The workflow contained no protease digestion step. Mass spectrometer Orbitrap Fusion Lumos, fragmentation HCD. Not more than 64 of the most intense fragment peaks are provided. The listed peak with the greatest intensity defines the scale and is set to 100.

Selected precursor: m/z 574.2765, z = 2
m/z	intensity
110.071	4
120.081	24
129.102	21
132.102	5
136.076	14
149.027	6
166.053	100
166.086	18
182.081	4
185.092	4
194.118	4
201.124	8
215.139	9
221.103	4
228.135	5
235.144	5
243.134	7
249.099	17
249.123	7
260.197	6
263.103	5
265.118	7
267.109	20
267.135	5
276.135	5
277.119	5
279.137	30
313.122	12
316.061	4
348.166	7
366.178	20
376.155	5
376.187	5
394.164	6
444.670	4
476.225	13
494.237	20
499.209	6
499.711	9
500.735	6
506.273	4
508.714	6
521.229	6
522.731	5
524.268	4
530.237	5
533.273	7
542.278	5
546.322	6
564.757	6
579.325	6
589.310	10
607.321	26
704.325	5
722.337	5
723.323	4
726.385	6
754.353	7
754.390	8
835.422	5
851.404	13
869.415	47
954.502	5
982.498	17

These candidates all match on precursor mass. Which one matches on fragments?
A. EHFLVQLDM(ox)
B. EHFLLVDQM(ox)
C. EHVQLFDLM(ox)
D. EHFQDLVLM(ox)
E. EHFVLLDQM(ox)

C: EHVQLFDLM(ox). b and y ions matched to peaks: 5 for A, 3 for B, 10 for C, 5 for D and 3 for E.

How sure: confident
Annotation: imm(H) = 110.071, imm(F) = 120.081, y1 = 166.053, y2-CH4SO = 215.139, internal VQ = 228.135, b2-H2O = 249.099, internal FD = 263.103, b2 = 267.109, y2 = 279.137, b3-H2O = 348.166, b3 = 366.178, y3-H2O = 376.155, internal LFD = 376.187, y3 = 394.164, b4-H2O = 476.225, b4 = 494.237, p-CH4SO^2 = 542.278, a5 = 579.325, b5-H2O = 589.310, b5 = 607.321, b6 = 754.390, b7-H2O = 851.404, b7 = 869.415, a8 = 954.502, b8 = 982.498